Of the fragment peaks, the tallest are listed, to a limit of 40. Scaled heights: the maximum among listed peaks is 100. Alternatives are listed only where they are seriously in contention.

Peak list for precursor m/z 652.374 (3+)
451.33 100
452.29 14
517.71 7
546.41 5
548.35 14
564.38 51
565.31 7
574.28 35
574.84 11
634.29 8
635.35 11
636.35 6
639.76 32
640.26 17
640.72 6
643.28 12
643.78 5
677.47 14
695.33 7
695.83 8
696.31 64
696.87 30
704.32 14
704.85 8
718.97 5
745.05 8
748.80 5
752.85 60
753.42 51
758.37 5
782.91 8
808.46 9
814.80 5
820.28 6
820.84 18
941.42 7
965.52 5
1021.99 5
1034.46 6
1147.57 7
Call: (tmtpro)-M(ox)IENLLDLNQK(tmtpro)
Confidence in the match: toss-up, 60%
Close rivals: (tmtpro)-EDAGSYTLHIIK(tmtpro) [long shot, 20%]; another sequence or form [long shot, 20%]
More than one sequence is compatible with the scan.
Ions assigned (first sequence): 451.33 is y1, 548.35 is b2-NH3, 574.28 is y7 2+, 696.31 is y9 2+, 752.85 is b10 2+ or y10 2+, 808.46 is b4, 1147.57 is y7

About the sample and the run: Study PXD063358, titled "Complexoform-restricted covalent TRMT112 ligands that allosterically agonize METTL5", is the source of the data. The sample derives from Homo sapiens. The protease here was trypsin. Precursors were fragmented using CID. Fragment masses are of low resolution, good to about 0.5 m/z.